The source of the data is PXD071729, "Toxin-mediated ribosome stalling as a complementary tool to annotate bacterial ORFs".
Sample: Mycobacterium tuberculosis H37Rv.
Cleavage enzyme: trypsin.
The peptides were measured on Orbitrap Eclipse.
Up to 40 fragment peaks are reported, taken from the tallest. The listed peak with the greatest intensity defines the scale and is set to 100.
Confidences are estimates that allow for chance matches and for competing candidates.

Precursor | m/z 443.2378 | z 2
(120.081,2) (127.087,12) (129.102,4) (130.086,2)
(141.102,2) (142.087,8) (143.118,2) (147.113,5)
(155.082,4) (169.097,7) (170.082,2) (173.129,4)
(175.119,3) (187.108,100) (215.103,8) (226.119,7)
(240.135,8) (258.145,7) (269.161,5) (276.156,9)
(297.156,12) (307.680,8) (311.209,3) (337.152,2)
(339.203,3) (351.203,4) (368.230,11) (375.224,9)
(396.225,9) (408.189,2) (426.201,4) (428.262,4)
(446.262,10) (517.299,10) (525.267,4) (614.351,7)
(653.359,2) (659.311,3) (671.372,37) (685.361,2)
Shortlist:
  DVGPAAVEK (99%)
Formula: C38H64N10O14 | Precursor error: +0.8 ppm | Bonds covered: 7 of 8 | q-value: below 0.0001 | From protein: Aspartokinase (ask, P9WPX3) | Organism: Mycobacterium tuberculosis | Precursor neutral mass: 884.461 Da | Order not shown by the fragments: D1-V2
Peaks accounted for: 147.113 y1 | 276.156 y2 | 375.224 y3 | 446.262 y4 | 517.299 y5 | 614.351 y6 | 307.680 y6++ | 671.372 y7 | 215.103 b2 | 129.102 y1-H2O | 130.086 y1-NH3 | 258.145 y2-H2O | 653.359 y7-H2O | 187.108 a2 | 127.087 internal GP-CO | 141.102 internal PA-CO | 155.082 internal GP | 169.097 internal PA | 226.119 internal GPA | 240.135 internal PAA | 297.156 internal GPAA | 339.203 internal PAAV